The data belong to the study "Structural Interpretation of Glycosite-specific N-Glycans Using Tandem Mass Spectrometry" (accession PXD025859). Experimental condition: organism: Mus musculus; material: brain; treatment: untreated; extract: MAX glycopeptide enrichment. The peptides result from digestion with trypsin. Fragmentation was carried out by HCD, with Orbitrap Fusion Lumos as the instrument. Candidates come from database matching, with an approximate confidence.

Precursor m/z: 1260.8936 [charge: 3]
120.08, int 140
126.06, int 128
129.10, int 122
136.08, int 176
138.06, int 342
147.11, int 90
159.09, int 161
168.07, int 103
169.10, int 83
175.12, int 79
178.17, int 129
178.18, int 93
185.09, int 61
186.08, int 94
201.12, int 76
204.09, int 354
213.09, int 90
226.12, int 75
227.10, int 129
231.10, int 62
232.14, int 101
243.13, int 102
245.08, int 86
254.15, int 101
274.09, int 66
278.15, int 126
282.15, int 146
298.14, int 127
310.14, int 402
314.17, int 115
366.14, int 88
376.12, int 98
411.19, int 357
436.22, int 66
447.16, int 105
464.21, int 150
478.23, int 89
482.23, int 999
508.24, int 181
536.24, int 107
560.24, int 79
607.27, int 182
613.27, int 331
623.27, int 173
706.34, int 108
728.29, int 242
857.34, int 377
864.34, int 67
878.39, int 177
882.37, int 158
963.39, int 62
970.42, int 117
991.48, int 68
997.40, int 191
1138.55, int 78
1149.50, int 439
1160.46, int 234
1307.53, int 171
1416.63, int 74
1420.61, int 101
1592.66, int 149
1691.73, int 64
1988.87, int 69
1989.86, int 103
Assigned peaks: b5 = 482.23 | y20++ = 1149.50 | internal PPD = 310.14 | b8 = 857.34 | b4 = 411.19 | b6 = 613.27 | b7 = 728.29 | y9 = 1160.46 | y8 = 997.40 | internal PPDPAE = 607.27 | y4 = 508.24 | immonium Y = 136.08 | y5 = 623.27 | y10 = 1307.53 | y7 = 882.37 | b5-H2O = 464.21 | y13 = 1592.66 | b3 = 282.15 | immonium F = 120.08 | internal PE = 227.10 | internal PAE = 298.14 | y2 = 278.15 | y1-H2O = 129.10 | b9 = 970.42 | internal LEA = 314.17 | internal PEPPD = 536.24 | internal EAMD = 447.16 | y17 M+1 = 1989.86 | internal LE = 243.13 | a3 = 254.15 | y11 = 1420.61 | internal MDE = 376.12 | y1 = 147.11 | internal PD = 213.09 | internal PPDPA = 478.23 | internal DE = 245.08 | internal PA = 169.10 | internal LS = 201.12 | y17 = 1988.87 | y14 = 1691.73 | internal TE = 231.10 | internal SP = 185.09
Leading candidate: [Gln->pyro-Glu]-QGLEAMDEILSSPEPPDPAEVGDLFYDC[Carbamidomethyl]VDTEMK (prob. 0.99)
Modified residues: cyclisation to pyroglutamate on the N-terminus and carbamidomethylation on C28
Molecular formula: C163H246N36O61S3
Monoisotopic mass: 3779.6416 Da
Precursor error: +4.6 ppm
Matched intensity: 74%
Source protein: Secernin-1 (Scrn1, Q9CZC8)
Position in protein: 378-411
Species: Mus musculus
Precursor neutral mass: 3779.659 Da